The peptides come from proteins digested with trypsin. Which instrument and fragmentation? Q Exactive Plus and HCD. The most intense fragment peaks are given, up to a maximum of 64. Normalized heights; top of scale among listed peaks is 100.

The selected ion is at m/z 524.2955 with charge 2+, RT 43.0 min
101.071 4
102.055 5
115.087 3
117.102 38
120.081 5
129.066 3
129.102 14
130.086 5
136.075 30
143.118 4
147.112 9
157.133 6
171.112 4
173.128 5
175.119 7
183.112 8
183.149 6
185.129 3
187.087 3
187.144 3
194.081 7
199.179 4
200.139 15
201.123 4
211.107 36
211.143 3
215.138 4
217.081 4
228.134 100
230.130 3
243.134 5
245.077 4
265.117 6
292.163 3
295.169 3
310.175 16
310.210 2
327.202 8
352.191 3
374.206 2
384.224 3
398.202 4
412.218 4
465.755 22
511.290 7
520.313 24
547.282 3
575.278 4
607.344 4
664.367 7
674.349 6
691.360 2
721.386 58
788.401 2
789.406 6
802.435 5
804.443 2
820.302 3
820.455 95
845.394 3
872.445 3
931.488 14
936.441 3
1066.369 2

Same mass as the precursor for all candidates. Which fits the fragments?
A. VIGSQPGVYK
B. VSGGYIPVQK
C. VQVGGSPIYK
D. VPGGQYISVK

Candidate C, VQVGGSPIYK. The counts of b and y ions that match are 2 for A, 2 for B, 10 for C and 1 for D.

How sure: almost certain, 99%
Ions assigned: imm. Q = 101.071, y1-H2O = 129.102, y1-NH3 = 130.086, imm. Y = 136.075, y1 = 147.112, int PI-CO = 183.149, a2 = 200.139, b2-NH3 = 211.107, int PI = 211.143, b2 = 228.134, y2-H2O = 292.163, y5-H2O++ = 295.169, y2 = 310.175, b3 = 327.202, y7-H2O++ = 352.191, int PIY = 374.206, b4 = 384.224, y9-H2O++ = 465.755, y4 = 520.313, y5 = 607.344, y6 = 664.367, y7 = 721.386, y8 = 820.455, y9-NH3 = 931.488